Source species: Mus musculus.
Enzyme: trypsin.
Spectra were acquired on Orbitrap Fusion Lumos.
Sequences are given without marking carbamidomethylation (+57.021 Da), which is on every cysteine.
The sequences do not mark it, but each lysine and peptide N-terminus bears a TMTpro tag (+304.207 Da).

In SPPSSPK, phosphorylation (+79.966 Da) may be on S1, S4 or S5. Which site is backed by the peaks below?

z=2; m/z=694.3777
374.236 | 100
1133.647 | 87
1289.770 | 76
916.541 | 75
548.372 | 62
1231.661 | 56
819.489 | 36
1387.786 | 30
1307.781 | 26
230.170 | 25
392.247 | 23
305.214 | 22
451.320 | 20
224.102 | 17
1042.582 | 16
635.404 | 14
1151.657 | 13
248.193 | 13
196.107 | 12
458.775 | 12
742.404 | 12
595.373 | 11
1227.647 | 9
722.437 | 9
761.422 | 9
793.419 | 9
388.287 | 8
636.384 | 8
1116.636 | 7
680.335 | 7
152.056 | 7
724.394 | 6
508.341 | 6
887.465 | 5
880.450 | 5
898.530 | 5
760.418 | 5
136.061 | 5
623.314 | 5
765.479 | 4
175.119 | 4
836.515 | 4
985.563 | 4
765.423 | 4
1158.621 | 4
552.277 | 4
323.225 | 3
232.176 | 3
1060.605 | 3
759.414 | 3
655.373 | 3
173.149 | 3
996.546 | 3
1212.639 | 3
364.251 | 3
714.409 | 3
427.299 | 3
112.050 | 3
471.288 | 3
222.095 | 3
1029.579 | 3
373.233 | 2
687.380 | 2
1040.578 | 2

Result: site S1, S[Phospho]PPSSPK. With the modification on S1 there is a fit to y6(2+) at 458.775, y5 at 819.489 and y6 at 916.541; with it on S4 there is not. The evidence from y3 at 635.404, y5 at 819.489 and y6 at 916.541 fits S1 and not S5.

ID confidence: 99%
Explained peaks: y6 at 916.541; y2 at 548.372; y5 at 819.489; cleaved tag at 305.214; y1 at 451.320; y3 at 635.404; y6(2+) at 458.775; b5-98 at 742.404; y4 at 722.437; y6-18 at 898.530; b4-98 at 655.373; b2-98 at 471.288